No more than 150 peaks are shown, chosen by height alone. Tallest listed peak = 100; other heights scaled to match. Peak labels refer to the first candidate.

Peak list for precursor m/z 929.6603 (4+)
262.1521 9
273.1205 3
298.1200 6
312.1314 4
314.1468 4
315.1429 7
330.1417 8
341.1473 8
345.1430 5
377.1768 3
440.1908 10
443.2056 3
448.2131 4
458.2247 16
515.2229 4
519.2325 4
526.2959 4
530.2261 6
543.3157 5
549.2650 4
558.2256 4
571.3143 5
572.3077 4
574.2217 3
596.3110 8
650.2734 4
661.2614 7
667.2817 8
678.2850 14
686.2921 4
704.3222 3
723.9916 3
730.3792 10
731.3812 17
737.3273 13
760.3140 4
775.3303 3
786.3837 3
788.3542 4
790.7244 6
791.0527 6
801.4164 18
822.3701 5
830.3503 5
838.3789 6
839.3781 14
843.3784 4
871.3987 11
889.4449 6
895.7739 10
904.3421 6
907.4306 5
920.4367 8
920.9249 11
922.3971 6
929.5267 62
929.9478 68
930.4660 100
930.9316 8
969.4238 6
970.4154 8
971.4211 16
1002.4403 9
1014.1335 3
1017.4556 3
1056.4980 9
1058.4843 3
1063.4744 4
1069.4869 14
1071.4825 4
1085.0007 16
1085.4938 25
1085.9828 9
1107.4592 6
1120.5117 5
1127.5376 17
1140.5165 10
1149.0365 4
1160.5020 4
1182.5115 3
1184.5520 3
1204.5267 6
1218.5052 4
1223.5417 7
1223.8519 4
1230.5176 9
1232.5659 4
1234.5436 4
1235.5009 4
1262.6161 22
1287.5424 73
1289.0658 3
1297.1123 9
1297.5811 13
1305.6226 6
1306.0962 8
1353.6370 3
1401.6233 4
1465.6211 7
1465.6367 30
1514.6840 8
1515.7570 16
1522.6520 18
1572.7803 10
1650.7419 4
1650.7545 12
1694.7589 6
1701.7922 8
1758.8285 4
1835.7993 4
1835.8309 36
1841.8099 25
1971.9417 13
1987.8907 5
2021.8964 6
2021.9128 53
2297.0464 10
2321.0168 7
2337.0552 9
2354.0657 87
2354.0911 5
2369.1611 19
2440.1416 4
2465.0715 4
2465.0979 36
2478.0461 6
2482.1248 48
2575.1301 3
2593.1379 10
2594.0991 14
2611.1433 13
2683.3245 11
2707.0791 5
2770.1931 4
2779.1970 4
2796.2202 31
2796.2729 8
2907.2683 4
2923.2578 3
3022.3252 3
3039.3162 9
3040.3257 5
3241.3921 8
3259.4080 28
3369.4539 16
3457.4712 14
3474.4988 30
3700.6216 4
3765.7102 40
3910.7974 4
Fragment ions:
ion	m/z
y18	2354.07
y19	2482.12
y14	1835.83
y19-NH3	2465.10
y16^2 iso1	1085.49
y16^2	1085.00
y26-NH3	3369.45
b6	678.29
y12	1650.75
y17	2297.05
b4-H2O	440.19
y20-NH3	2593.14
y17-NH3^2	1140.52
y15-H2O^2	1002.44
y18-NH3	2337.06
b3	330.14
y5	667.28
y21	2796.27
y25-NH3	3241.39
b6-NH3	661.26
y11	1465.62
b14	1694.76
y4	530.23
y15	2021.90
y2	345.14
y6	830.35
y22-NH3	2907.27
b3-H2O	312.13
b10	1234.54
b12-H2O	1401.62
y17^2	1149.04
internal QQG	314.15
y21-NH3	2779.20
b5	515.22
y19-H2O^2	1232.57
internal QWQ	443.21
y9	1182.51
internal SQG	273.12
Leading candidate: NQSQGYNQWQQGQFWGQK[Carbamidomethyl]PWSQHYHQGYY
Match confidence: 0.45
Other possibilities: NQSQGYNQWQQGQFWGQKPWSQH[Carbamidomethyl]YHQGYY (0.25)
The fragments leave the site open.

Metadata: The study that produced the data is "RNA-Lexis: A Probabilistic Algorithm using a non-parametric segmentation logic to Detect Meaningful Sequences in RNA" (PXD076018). Sample: Homo sapiens. The proteins had been digested by trypsin. Mass spectrometer used: Orbitrap Exploris 480. Multiply charged fragments may be listed at their singly charged m/z, since the data were charge-deconvoluted.